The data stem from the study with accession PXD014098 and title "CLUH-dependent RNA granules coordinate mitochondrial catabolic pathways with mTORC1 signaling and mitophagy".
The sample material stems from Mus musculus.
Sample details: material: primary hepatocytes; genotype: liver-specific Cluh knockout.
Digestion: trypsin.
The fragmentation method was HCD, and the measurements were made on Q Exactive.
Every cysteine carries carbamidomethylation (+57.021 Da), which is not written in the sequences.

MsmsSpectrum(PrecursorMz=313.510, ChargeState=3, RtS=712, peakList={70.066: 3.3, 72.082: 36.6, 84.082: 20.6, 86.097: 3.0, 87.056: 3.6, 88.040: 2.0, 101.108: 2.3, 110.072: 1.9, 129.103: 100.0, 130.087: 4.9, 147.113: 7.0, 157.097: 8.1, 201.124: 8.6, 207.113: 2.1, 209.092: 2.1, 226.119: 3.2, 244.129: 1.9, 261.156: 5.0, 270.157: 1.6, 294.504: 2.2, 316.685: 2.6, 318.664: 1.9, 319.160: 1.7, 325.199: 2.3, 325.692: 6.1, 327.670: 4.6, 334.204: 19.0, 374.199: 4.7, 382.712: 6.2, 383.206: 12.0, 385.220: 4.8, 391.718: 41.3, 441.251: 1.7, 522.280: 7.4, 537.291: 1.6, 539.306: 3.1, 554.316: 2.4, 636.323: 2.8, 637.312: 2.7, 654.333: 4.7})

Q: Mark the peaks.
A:
y1: 147.11
y2: 261.16
y4: 554.32
y5²⁺: 334.20
y6²⁺: 391.72
y7²⁺: 441.25
y7³⁺: 294.50
b2: 157.10
y1-NH3: 130.09
y4-NH3: 537.29
y5-NH3²⁺: 325.69
y6-H2O²⁺: 382.71
y6-NH3²⁺: 383.21
a2: 129.10
a3: 244.13
int DIR: 385.22
int DIRH: 522.28
imm(V): 72.08
imm(K-NH3): 84.08
imm(L/I): 86.10
imm(N): 87.06
imm(D): 88.04
imm(K): 101.11
imm(H): 110.07

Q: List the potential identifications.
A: GVDIRHNK (confidence 0.99)